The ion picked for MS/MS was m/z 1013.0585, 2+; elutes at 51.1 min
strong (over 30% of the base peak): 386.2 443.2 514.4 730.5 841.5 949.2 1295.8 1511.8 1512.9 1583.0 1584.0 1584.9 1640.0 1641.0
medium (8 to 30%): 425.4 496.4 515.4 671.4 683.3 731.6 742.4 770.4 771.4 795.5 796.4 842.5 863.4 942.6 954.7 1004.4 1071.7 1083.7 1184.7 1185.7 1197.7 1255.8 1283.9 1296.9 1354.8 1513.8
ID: KGDAAPMAVIELVTDKPAAK (0.99)
Error: +2.4 ppm
Bond coverage: 10 of 19
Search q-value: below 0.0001
Protein's organism: Cutibacterium granulosum
Measured neutral mass: 2024.102 Da
Residues the ladder does not order: G2-A5, P6-M7, L12-V13, T14-D15, P17-K20
Peak assignments:
  386.2 y4
  514.4 y5
  730.5 y7
  942.6 y9
  1071.7 y10
  1184.7 y11
  1283.9 y12
  1354.8 y13
  1583.0 y15
  949.2 y19++
  443.2 b5
  671.4 b7
  742.4 b8
  841.5 b9
  954.7 b10
  1083.7 b11
  1295.8 b13
  1511.8 b15
  1640.0 b16
  496.4 y5-H2O
  425.4 b5-H2O
  1004.4 precursor-H2O++
  515.4 y5 M+1
  731.6 y7 M+1
  1296.9 b13 M+1
  1512.9 b15 M+1
  1641.0 b16 M+1

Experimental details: Source species: Cutibacterium granulosum DSM 20700. Proteolysis: trypsin. Fragmentation was carried out by CID, with Orbitrap Fusion Lumos as the instrument. MS2 resolution: low (0.5 m/z tolerance).